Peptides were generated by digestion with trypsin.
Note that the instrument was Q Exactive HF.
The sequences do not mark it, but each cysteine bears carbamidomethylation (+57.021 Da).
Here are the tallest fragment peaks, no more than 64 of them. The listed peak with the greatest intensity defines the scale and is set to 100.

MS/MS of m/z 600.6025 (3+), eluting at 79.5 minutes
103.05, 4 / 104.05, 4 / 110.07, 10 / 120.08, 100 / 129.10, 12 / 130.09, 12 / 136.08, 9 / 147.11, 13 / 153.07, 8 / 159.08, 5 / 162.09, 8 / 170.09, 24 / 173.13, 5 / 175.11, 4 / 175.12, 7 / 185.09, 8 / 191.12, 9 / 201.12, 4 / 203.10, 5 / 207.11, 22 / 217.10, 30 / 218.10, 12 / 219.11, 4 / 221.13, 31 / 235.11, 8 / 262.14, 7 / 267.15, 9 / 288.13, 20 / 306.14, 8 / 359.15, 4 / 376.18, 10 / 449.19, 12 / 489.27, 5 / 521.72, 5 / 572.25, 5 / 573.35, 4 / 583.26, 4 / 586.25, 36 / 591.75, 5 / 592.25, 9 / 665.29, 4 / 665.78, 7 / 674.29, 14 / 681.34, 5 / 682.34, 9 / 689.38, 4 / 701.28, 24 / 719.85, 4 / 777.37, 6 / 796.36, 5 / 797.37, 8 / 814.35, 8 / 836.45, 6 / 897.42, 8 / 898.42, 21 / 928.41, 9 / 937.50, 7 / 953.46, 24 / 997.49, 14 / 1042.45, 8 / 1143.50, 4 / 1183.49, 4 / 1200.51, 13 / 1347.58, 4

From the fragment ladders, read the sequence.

The precursor at m/z 600.6025 with charge 3+ has a neutral mass of 1798.786 Da.

The y-ion series, read from the C-terminus, with a start of 19.018 (water plus a proton):
y1 175.12: +156.10 = R
y3 449.19: +274.07 = a gap that could be C(+57.02) + N
y4 586.25: +137.06 = H
y5 701.28: +115.03 = D
y6 814.35: +113.07 = L/I
y7 928.41: +114.06 = N
y8 1042.45: +114.04 = N
y9 1143.50: +101.05 = T
y10 1200.51: +57.01 = G
y11 1347.58: +147.07 = F
From the final y ion to the full peptide (MH+): 452.21 = an unread stretch

b series, read from the N-terminus, beginning at a proton (1.007):
b2 235.11: +234.10 = a gap that could be A + Y, or F + S, or H + P
b3 306.14: +71.03 = A

Joining the ladders at b 306.14 and y 1347.58: 147.08 = F

These singly charged ions give only part of the sequence: [gap 234.10]AFFGTNNLDH[gap 274.07]R. Leu and Ile weigh the same, so both are written L.

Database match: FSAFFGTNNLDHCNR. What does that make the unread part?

234.10: FS, 234.100 by calculation
274.07: C(+57.02)N, 274.074 by calculation
Peptide mass: 1798.785 Da (calculated).

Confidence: 99%
Peak identities: 120.08 [immonium F], 586.25 [y4], 217.10 [b2-H2O], 701.28 [y5], 207.11 [a2], 288.13 [b3-H2O], 674.29 [y11(2+)], 1200.51 [y10], 449.19 [y3], 110.07 [immonium H], 592.25 [y10-NH3(2+)], 191.12 [internal AF-CO], 928.41 [y7], 1042.45 [y8], 235.11 [b2], 814.35 [y6], 306.14 [b3], 175.12 [y1], 665.78 [y11-NH3(2+)], 521.72 [y8(2+)], 591.75 [y10-H2O(2+)], 572.25 [y9(2+)], 159.08 [internal SA], 796.36 [y6-H2O], 665.29 [y11-H2O(2+)], 1183.49 [y10-NH3], 219.11 [internal AF], 1347.58 [y11], 1143.50 [y9]